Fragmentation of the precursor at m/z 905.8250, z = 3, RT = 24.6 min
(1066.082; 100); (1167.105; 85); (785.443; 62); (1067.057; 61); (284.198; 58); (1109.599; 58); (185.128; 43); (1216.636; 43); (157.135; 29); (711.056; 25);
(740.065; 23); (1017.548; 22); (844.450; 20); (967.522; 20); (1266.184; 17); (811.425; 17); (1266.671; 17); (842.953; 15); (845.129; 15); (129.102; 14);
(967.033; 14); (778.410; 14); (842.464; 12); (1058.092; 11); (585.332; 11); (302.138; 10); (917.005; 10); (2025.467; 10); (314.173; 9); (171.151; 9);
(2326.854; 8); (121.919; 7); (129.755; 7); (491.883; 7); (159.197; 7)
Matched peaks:
y14^2 785.443
y15^2 +D 842.953
y17^2 +TF 967.033
y18^2 +T 1017.548
y19^2 +P 1066.082
y20^2 +S 1109.599
y21^2 +D 1167.105
y22^2 +V 1216.636
y22^3 811.425
y23^2 +V 1266.184
y23^3 844.450
b2 +AI 185.128
b3 +V 284.198
b6 +VDS 585.332
a2 157.135
internal VDS 302.138
internal VVD 314.173
Potential peptides:
1) AIVVDSPTTFDAPVKEPERFKAAAR: 0.90
PTMs: none; Precursor error: +5.2 ppm; Intensity explained: 69%; Protein: Aldehyde:ferredoxin oxidoreductase (SAMN02745219_01163, A0A1M6EA57); Precursor neutral mass: 2714.453 Da

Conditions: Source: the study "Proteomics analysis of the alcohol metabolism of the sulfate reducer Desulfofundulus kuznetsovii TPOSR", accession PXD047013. The sample comes from Desulfofundulus sp. TPOSR. The sample: strain: TPOSR (DSM 110707); genome: GCF_011393055.1; material: cells; treatment: lactate (20 mM) as electron donor; time: mid-exponential phase. The proteins underwent trypsin digestion. Data were collected with HCD fragmentation on Orbitrap Exploris 480.